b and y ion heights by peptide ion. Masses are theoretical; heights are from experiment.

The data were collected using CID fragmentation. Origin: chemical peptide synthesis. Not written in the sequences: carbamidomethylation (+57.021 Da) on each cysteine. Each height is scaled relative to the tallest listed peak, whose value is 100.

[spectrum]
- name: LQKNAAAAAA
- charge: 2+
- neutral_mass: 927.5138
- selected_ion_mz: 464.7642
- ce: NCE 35
Product m/z|Intensity|Annotation
420.240|100|b9++
384.722|73|b8++
768.436|37|b8
687.378|30|y8
697.399|20|b7
242.150|16|b2
161.092|12|y2
626.362|12|b6
370.245|8|b3
232.129|7|y3
349.203|7|b7++
408.222|7|y9++
303.166|5|y4
555.325|5|b5
374.203|3|y5
484.288|2|b4
559.283|2|y7
313.685|1|b6++
815.437|1|y9
839.473|1|b9

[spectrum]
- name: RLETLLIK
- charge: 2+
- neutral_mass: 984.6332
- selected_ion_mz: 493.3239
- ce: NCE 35
Product m/z|Intensity|Annotation
726.451|100|b6
839.535|80|b7
613.367|32|b5
260.197|17|y2
147.113|10|y1
399.235|6|b3
587.413|6|y5
373.281|5|y3
829.539|3|y7
363.729|2|b6++
500.283|2|b4
270.192|1|b2
420.271|1|b7++
716.455|1|y6

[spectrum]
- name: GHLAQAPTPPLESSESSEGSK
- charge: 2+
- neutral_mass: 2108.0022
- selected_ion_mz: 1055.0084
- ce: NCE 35
Product m/z|Intensity|Annotation
1531.712|100|y15
1333.612|54|y13
578.305|44|b6
1602.776|28|b16
776.405|24|b8
507.267|13|b5
897.380|12|y9
957.968|10|y19++
1212.637|9|b12
758.376|8|b15++
1026.422|7|y10
1801.845|7|y18
379.209|5|b4
594.273|5|y6
909.929|5|b18++
1730.808|5|y17
810.348|4|y8
981.956|4|b20++
1083.595|4|b11
1434.659|4|y14
1515.744|4|b15
1818.850|4|b18
1236.559|3|y12
1299.669|3|b13
308.172|2|b3
667.310|2|y13++
723.316|2|y7
766.360|2|y15++
801.878|2|y16++
901.426|2|y18++
938.440|2|b19++
1386.701|2|b14
1914.929|2|y19
420.209|1|y4
675.357|1|b7
1689.808|1|b17

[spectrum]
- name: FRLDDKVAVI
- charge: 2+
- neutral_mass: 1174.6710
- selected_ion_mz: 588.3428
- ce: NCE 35
Product m/z|Intensity|Annotation
522.795|100|b9++
473.261|41|b8++
437.743|21|b7++
647.315|21|b5
532.288|19|b4
874.478|15|b7
945.515|15|b8
775.410|12|b6
514.809|10|y9++
529.371|8|y5
304.177|7|b2
644.398|6|y6
231.170|4|y2
417.261|3|b3
388.208|2|b6++
759.425|2|y7
872.509|2|y8
1028.610|1|y9

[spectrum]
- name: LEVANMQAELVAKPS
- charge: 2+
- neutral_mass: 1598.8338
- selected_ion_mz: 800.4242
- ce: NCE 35
Product m/z|Intensity|Annotation
1397.746|100|b13
1269.651|72|b12
1198.614|55|b11
747.903|30|b14++
331.198|26|y3
1099.545|26|b10
402.235|23|y4
501.303|23|y5
699.376|15|b13++
942.525|15|y9
1187.609|15|y11
614.387|14|y6
743.430|14|y7
1258.646|12|y12
1073.566|11|y10
814.467|10|y8
986.461|10|b9
786.381|7|b7
857.419|7|b8
594.308|6|y11++
658.323|6|b6
527.282|5|b5
1357.714|5|y13
342.202|4|b3
243.134|3|b2
413.239|3|b4
629.827|2|y12++
679.361|2|y13++

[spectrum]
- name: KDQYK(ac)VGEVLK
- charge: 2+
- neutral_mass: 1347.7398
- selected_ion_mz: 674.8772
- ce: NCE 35
Product m/z|Intensity|Annotation
1220.652|100|y10
545.329|77|y5
1089.557|76|b9
1202.642|62|b10
644.398|55|y6
990.489|50|b8
804.425|48|b6
977.567|43|y8
814.503|42|y7
1105.625|42|y9
359.265|21|y3
705.357|21|b5
260.197|16|y2
244.129|11|b2
495.748|8|b8++
861.446|8|b7
488.308|7|y4
535.251|7|b4
610.830|4|y10++
372.188|3|b3
601.824|3|b10++
489.287|2|y8++
553.316|2|y9++
402.716|1|b6++
431.227|1|b7++

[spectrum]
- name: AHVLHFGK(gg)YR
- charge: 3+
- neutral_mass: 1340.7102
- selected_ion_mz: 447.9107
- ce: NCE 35
Product m/z|Intensity|Annotation
567.314|100|y8++
392.709|67|y5++
209.103|43|b2
637.342|42|y4
461.238|35|y6++
558.315|33|b5
517.780|28|y7++
784.410|27|y5
279.661|16|b5++
308.172|15|b3
580.320|10|y3
353.195|9|b6++
421.256|9|b4
338.182|8|y2
635.844|5|y9++
290.664|4|y3++
381.706|4|b7++
175.119|2|y1
319.174|2|y4++
502.775|2|b8++
584.307|2|b9++
921.469|2|y6

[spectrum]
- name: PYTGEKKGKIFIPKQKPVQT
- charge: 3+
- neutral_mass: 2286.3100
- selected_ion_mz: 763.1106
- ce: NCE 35
Product m/z|Intensity|Annotation
925.547|100|y8
681.893|87|b12++
1020.604|39|b18++
1014.104|34|y18++
806.501|29|y14++
742.453|26|y13++
922.543|23|b16++
1102.625|20|b10
551.816|18|b10++
676.330|18|b6
963.580|18|y17++
463.277|15|y8++
625.351|13|b11++
1362.778|13|b12
870.548|11|y15++
1038.631|7|y9
444.245|6|y4
495.274|6|b9++
730.419|6|b13++
804.425|6|b7
989.541|6|b9
261.123|5|b2
548.235|5|b5
700.399|5|y6
794.466|5|b14++
1084.633|5|b19++
1095.636|5|y19++
1185.699|5|y10
362.171|4|b3
519.819|4|y9++
572.340|4|y5
649.895|4|y11++
713.943|4|y12++
828.494|4|y7
858.496|4|b15++
593.353|3|y10++
935.070|3|y16++
971.070|3|b17++
1249.694|3|b11
248.124|2|y2
861.446|2|b8
1298.783|2|y11

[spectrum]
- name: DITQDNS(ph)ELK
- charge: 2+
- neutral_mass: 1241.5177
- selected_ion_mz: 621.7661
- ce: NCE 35
Product m/z|Intensity|Annotation
507.711|100|y8++
573.251|56|b5
564.253|37|y9++
1014.414|32|y8
785.308|31|y6
229.118|14|b2
330.166|14|b3
670.281|7|y5
913.366|7|y7
260.197|6|y2
457.187|6|y7++
556.238|6|y4
1096.419|6|b9
687.294|4|b6
393.157|3|y6++
458.225|3|b4
389.239|1|y3

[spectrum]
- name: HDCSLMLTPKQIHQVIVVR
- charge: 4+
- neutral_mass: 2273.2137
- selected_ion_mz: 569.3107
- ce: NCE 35
Product m/z|Intensity|Annotation
713.467|100|y6
658.912|60|y11++
486.340|50|y4
744.280|49|b6
585.408|47|y5
781.384|44|b13++
554.668|38|y14+++
709.436|34|y12++
439.610|26|y11+++
613.240|24|b5
674.717|22|y17+++
479.710|20|b8++
373.256|18|y3
857.364|18|b7
521.259|15|b13+++
500.156|14|b4
831.498|14|y14++
958.412|13|b8
473.293|12|y12+++
667.685|11|b17+++
765.978|10|y13++
546.338|9|y9++
596.968|9|b15+++
700.708|9|b18+++
253.093|8|b2
274.187|8|y2
482.309|8|y8++
528.236|8|b9++
610.385|8|y10++
634.662|8|b16+++
656.313|8|b11++
850.526|8|y7
425.767|7|y7++
429.186|7|b7++
357.237|6|y6++
395.191|4|b10+++
510.987|4|y13+++
563.945|4|b14+++
621.373|4|y16+++
888.040|4|y15++
1091.668|4|y9
175.119|3|y1
243.674|3|y4++
372.644|3|b6++
413.124|3|b3
437.878|3|b11+++
592.284|3|b10++
894.948|3|b15++
931.556|3|y16++
963.610|3|y8
250.582|2|b4++
284.180|2|y7+++
307.124|2|b5++
407.259|2|y10+++
475.572|2|b12+++
845.414|2|b14++
293.208|1|y5++
364.561|1|y9+++